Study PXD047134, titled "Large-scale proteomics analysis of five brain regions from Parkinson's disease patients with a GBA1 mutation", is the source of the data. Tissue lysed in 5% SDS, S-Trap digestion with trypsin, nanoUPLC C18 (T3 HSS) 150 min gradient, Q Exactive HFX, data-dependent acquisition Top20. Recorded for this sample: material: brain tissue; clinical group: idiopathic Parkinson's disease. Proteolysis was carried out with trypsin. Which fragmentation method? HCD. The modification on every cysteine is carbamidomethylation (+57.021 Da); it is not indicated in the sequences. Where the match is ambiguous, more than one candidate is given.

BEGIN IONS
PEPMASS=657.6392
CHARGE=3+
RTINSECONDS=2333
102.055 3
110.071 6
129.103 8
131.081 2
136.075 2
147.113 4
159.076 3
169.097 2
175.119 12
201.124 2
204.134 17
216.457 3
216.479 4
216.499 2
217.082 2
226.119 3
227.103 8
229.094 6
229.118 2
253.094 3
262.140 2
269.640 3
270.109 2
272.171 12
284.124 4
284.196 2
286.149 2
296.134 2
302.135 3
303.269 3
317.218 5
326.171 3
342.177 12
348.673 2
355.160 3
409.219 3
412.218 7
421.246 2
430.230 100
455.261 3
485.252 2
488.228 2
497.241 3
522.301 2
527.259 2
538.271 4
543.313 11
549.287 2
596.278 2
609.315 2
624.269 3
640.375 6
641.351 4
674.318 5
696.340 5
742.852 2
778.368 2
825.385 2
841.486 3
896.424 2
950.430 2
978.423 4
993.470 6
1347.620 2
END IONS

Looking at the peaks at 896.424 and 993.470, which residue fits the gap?
Delta = 97.046; match: proline (P) (residue mass 97.053).

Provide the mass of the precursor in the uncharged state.
Result 1969.896 Da; calc: (m/z − 1.00728) × 3.

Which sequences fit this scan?
ASEQAHPQEPAESAHEPR (99%)

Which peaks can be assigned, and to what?
272.17  y2+
175.12  y1+
110.07  immonium H
993.47  y9+
696.34  y6+
674.32  y12++
538.27  y4+
978.42  b9+
624.27  b6+
159.08  b2+
102.06  immonium E
497.24  y9++
269.64  y4++
355.16  int. PQE
950.43  y17++
131.08  a2+
825.39  y7+
1347.62  y12+
488.23  y9-H2O++
609.32  y5+
270.11  b3-H2O+
896.42  y8+
348.67  y6++
742.85  y13++
778.37  y14++
596.28  a6+
296.13  int. SAH

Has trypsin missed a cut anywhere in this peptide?
None present.